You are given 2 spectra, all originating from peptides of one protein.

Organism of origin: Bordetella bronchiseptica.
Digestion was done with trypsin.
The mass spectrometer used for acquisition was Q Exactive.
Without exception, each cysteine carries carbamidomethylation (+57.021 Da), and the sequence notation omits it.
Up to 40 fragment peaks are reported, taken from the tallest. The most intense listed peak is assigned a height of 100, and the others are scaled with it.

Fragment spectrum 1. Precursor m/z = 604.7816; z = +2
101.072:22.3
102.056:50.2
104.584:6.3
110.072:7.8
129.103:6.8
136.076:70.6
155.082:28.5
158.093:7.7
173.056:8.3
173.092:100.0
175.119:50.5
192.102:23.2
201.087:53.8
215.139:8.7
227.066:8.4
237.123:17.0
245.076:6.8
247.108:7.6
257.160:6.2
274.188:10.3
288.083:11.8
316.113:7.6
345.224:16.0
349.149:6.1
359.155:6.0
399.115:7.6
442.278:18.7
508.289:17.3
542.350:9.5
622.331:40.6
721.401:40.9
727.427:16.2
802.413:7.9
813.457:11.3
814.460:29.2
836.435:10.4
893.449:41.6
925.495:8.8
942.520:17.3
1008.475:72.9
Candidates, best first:
1. AEDGDVNYAVR, very strong, 99%
Interpreted peaks:
101.072:22.3 "unassigned"
102.056:50.2 "immonium E"
104.584:6.3 "unassigned"
110.072:7.8 "unassigned"
129.103:6.8 "unassigned"
136.076:70.6 "immonium Y"
155.082:28.5 "unassigned"
158.093:7.7 "y_1-NH3"
173.056:8.3 "int DG"
173.092:100.0 "a_2"
175.119:50.5 "y_1"
192.102:23.2 "unassigned"
201.087:53.8 "b_2"
215.139:8.7 "unassigned"
227.066:8.4 "int ED-H2O"
237.123:17.0 "unassigned"
245.076:6.8 "int ED"
247.108:7.6 "unassigned"
257.160:6.2 "y_2-NH3"
274.188:10.3 "y_2"
288.083:11.8 "int DGD"
316.113:7.6 "b_3"
345.224:16.0 "y_3"
349.149:6.1 "int NYA"
359.155:6.0 "unassigned"
399.115:7.6 "unassigned"
442.278:18.7 "unassigned"
508.289:17.3 "y_4"
542.350:9.5 "unassigned"
622.331:40.6 "y_5"
721.401:40.9 "y_6"
727.427:16.2 "unassigned"
802.413:7.9 "unassigned"
813.457:11.3 "unassigned"
814.460:29.2 "unassigned"
836.435:10.4 "y_7"
893.449:41.6 "y_8"
925.495:8.8 "unassigned"
942.520:17.3 "unassigned"
1008.475:72.9 "y_9"

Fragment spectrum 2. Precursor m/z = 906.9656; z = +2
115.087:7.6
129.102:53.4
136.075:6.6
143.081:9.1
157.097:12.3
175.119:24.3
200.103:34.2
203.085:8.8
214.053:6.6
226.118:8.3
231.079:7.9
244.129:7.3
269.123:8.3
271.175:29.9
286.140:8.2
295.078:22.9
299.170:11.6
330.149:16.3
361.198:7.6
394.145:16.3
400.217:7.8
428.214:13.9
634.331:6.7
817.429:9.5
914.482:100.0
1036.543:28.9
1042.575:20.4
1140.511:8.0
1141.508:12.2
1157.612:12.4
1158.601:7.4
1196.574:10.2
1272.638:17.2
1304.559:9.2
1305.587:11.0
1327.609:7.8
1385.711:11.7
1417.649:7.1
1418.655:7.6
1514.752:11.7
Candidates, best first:
1. AAGVELDDKPGGLTQWR, very strong, 99%
Interpreted peaks:
115.087:7.6 "a_2"
129.102:53.4 "int GV-CO"
136.075:6.6 "unassigned"
143.081:9.1 "b_2"
157.097:12.3 "int GV"
175.119:24.3 "y_1"
200.103:34.2 "b_3"
203.085:8.8 "unassigned"
214.053:6.6 "unassigned"
226.118:8.3 "unassigned"
231.079:7.9 "unassigned"
244.129:7.3 "int DK"
269.123:8.3 "unassigned"
271.175:29.9 "a_4"
286.140:8.2 "int GVE"
295.078:22.9 "unassigned"
299.170:11.6 "b_4"
330.149:16.3 "unassigned"
361.198:7.6 "y_2"
394.145:16.3 "unassigned"
400.217:7.8 "a_5"
428.214:13.9 "b_5"
634.331:6.7 "unassigned"
817.429:9.5 "y_7"
914.482:100.0 "y_8"
1036.543:28.9 "unassigned"
1042.575:20.4 "y_9"
1140.511:8.0 "unassigned"
1141.508:12.2 "unassigned"
1157.612:12.4 "y_10"
1158.601:7.4 "unassigned"
1196.574:10.2 "unassigned"
1272.638:17.2 "y_11"
1304.559:9.2 "unassigned"
1305.587:11.0 "unassigned"
1327.609:7.8 "unassigned"
1385.711:11.7 "y_12"
1417.649:7.1 "unassigned"
1418.655:7.6 "unassigned"
1514.752:11.7 "y_13"

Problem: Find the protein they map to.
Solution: Cysteine--tRNA ligase (cysS, Q7WLL0).

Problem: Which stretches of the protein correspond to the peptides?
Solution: AEDGDVNYAVR (137-147), AAGVELDDKPGGLTQWR (467-483).

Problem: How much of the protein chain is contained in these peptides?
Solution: Residues covered: 28; residues in the protein: 485; coverage: 6%.